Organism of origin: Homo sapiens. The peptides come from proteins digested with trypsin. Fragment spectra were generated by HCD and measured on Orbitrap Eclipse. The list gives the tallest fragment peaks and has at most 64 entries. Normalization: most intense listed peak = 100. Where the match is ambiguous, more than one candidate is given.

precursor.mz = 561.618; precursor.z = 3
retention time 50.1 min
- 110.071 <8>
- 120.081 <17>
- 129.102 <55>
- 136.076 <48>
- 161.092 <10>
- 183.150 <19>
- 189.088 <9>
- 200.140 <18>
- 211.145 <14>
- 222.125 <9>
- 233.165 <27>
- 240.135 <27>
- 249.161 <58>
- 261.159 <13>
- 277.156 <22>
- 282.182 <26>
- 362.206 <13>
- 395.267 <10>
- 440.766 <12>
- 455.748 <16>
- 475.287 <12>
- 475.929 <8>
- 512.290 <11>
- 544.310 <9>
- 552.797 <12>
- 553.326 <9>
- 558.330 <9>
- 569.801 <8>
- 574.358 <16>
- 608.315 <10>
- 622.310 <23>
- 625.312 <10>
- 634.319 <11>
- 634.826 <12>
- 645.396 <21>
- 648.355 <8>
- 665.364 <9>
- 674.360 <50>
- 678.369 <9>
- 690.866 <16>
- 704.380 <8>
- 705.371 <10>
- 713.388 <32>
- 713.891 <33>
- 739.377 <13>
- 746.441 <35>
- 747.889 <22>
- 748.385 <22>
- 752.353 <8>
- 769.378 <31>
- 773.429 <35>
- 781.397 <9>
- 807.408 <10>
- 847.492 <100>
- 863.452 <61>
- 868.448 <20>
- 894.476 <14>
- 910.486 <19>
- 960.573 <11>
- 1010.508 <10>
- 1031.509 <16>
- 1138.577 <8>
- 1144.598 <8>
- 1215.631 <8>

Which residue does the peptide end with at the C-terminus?
Arginine, R.

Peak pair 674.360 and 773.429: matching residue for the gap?
Spacing 99.069 -> valine (V), residue mass 99.068.

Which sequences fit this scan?
STNIEDLHVSQAVNR, 99%

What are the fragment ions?
  110.07 imm. H
  161.09 a(2)
  189.09 b(2)
  455.75 y(8)^2
  512.29 y(9)^2
  569.80 y(10)^2
  634.32 y(11)^2
  634.83 y(11)^2+i
  674.36 y(6)
  690.87 y(12)^2
  739.38 y(13)-17^2
  747.89 y(13)^2
  748.39 y(13)^2+i
  773.43 y(7)
  910.49 y(8)
Likely also present: YLTTAVITNK (2+), giving y(2) 261.16, b(2) 277.16, y(3) 362.21, y(4) 475.29, y(5) 574.36, y(6) 645.40, y(7) 746.44, y(8) 847.49, y(9) 960.57